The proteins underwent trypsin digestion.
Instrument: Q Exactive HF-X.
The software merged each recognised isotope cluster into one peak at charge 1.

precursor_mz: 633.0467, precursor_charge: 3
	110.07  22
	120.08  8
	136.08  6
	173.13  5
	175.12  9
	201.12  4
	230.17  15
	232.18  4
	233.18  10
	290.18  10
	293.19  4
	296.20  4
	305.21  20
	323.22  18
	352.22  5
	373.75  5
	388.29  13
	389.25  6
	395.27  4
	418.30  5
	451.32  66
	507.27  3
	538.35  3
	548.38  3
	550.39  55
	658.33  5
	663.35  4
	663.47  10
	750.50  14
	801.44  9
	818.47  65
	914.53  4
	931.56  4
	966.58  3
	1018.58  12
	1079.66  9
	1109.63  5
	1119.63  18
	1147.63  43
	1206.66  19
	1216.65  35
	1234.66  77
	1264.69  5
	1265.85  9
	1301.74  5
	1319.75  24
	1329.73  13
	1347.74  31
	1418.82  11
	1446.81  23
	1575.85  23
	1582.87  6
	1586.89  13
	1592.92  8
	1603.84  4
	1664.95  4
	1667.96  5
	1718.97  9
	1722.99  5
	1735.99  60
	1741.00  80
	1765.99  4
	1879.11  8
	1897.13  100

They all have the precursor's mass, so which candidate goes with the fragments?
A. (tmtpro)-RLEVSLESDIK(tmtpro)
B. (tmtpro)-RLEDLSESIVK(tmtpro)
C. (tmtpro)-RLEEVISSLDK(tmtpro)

Result: B, (tmtpro)-RLEDLSESIVK(tmtpro). Matches among the b and y ions: 3 for A, 14 for B and 5 for C.

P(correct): 99%
Peaks accounted for: 173.13 (int. LS-CO), 201.12 (int. LS), 305.21 (intact tag), 352.22 (b3^2), 451.32 (y1), 550.39 (y2), 663.47 (y3), 750.50 (y4), 801.44 (b4-NH3), 818.47 (b4), 914.53 (b5-NH3), 931.56 (b5), 966.58 (y6), 1018.58 (b6), 1079.66 (y7), 1119.63 (a7), 1147.63 (b7), 1206.66 (a8), 1216.65 (b8-H2O), 1234.66 (b8), 1319.75 (a9), 1329.73 (b9-H2O), 1347.74 (b9), 1418.82 (a10), 1446.81 (b10), 1897.13 (precursor)